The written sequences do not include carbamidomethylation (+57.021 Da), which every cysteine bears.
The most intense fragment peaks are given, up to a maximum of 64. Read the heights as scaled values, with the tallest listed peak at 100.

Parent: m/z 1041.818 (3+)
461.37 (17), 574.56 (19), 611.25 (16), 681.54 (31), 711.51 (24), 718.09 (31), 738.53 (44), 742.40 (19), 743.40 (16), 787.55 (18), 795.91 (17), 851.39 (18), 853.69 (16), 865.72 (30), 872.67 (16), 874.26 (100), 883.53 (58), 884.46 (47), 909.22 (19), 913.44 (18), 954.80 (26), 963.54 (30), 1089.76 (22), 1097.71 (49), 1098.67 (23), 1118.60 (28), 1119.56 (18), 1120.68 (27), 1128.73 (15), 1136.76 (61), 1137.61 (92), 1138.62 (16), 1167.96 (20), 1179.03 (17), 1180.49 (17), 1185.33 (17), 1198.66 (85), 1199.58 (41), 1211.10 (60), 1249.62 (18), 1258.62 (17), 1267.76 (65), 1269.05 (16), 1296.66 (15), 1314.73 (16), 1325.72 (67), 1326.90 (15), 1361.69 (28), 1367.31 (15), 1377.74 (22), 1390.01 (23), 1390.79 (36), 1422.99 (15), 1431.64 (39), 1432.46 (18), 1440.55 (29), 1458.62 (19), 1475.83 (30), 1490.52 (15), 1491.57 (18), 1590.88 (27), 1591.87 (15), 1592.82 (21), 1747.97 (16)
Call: M(+15.99)PTEDNFGEVLQGVDNYTVDGDHLSLNK, secure
PTMs: oxidation on M1 | Formula: C133H203N35O50S | Calculated mass: 3122.4139 Da | Intensity explained: 47% | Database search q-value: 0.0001 | From protein: DUF306 domain-containing protein (Bd2650, Q6MJW6)
Ion assignments:
  461.37 y4
  574.56 y5
  711.51 y6
  883.53 y8
  1097.71 y10
  1198.66 y11
  1361.69 y12
  681.54 y12++
  1475.83 y13
  738.53 y13++
  1590.88 y14
  795.91 y14++
  874.26 y16++
  1267.76 y23++
  1390.01 y25++
  1440.55 y26++
  851.39 b7
  1249.62 b11
  1377.74 b12
  718.09 b13++
  963.54 b17++
  1118.60 b10-H2O
  1098.67 y10 isotope
  1199.58 y11 isotope
  1591.87 y14 isotope

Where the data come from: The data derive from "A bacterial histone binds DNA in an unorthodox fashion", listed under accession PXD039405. Experimental condition: organism: Bdellovibrio bacteriovorus; material: cells; extract: sucrose gradient top fraction (soluble cytosolic proteins); method: LTQ Orbitrap Velos, CID, 120 min stepped gradient. Enzyme used for proteolysis: trypsin. Note that fragmentation was by CID. MS2 resolution: low (0.5 m/z tolerance).